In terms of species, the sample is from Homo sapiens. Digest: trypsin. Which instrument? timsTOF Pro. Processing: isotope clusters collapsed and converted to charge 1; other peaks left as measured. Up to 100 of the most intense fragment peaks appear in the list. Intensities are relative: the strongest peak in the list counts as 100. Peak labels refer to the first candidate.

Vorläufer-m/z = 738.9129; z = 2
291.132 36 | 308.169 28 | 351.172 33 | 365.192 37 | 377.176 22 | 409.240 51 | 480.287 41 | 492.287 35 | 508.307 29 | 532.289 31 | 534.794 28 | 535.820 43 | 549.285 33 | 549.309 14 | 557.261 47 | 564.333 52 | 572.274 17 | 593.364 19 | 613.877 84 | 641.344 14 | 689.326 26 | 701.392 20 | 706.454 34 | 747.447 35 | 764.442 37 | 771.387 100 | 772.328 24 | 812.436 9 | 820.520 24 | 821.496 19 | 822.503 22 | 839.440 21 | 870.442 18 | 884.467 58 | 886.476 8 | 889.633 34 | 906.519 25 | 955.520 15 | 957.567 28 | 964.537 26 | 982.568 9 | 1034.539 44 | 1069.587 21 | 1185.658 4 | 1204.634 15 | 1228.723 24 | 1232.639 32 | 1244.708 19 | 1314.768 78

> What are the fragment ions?
365.192 [int. IHN]; 409.240 [y3]; 480.287 [y4]; 534.794 [b10^2]; 535.820 [y9^2]; 564.333 [y10^2]; 593.364 [y5]; 613.877 [y11^2]; 706.454 [y6]; 771.387 [b7]; 884.467 [b8]; 957.567 [y8]

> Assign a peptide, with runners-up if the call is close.
YSVGIHNLLAYVK 99%

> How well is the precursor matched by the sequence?
Calc. m/z 738.9141, error -1.6 ppm.

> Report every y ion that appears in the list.
y3, y4, y5, y6, y8, y9, y10 and y11.

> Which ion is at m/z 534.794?
m/z 534.794 is labelled b10^2, which refers to the first 10 residues (YSVGIHNLLA), charge 2+.